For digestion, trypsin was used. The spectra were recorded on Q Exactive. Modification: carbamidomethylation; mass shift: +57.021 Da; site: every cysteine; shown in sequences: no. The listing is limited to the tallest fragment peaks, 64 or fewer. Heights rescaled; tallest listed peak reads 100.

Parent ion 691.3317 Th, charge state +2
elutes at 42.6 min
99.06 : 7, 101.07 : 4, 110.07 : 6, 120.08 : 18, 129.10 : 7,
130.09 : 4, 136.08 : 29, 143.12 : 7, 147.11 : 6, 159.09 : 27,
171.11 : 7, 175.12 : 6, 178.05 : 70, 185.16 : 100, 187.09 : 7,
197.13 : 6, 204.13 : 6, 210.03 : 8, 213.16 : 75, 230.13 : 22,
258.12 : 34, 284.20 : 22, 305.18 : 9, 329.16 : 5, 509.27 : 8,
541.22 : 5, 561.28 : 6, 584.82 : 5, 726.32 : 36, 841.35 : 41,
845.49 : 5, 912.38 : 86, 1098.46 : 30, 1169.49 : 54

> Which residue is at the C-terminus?
Residue: lysine (K).

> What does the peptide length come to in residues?
Peptide length = 13 residues.

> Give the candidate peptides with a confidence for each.
LVAWADGCGFTGK
Certainty: secure

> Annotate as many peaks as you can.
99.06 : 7 unassigned, 101.07 : 4 unassigned, 110.07 : 6 unassigned, 120.08 : 18 F immonium, 129.10 : 7 y1-H2O,
130.09 : 4 y1-NH3, 136.08 : 29 unassigned, 143.12 : 7 int VA-CO, 147.11 : 6 y1, 159.09 : 27 W immonium,
171.11 : 7 int VA, 175.12 : 6 unassigned, 178.05 : 70 unassigned, 185.16 : 100 a2, 187.09 : 7 unassigned,
197.13 : 6 unassigned, 204.13 : 6 y2, 210.03 : 8 unassigned, 213.16 : 75 b2, 230.13 : 22 int AW-CO,
258.12 : 34 int AW, 284.20 : 22 b3, 305.18 : 9 y3, 329.16 : 5 int AWA, 509.27 : 8 y5,
541.22 : 5 y10-NH3(2+), 561.28 : 6 unassigned, 584.82 : 5 unassigned, 726.32 : 36 y7, 841.35 : 41 y8,
845.49 : 5 unassigned, 912.38 : 86 y9, 1098.46 : 30 y10, 1169.49 : 54 y11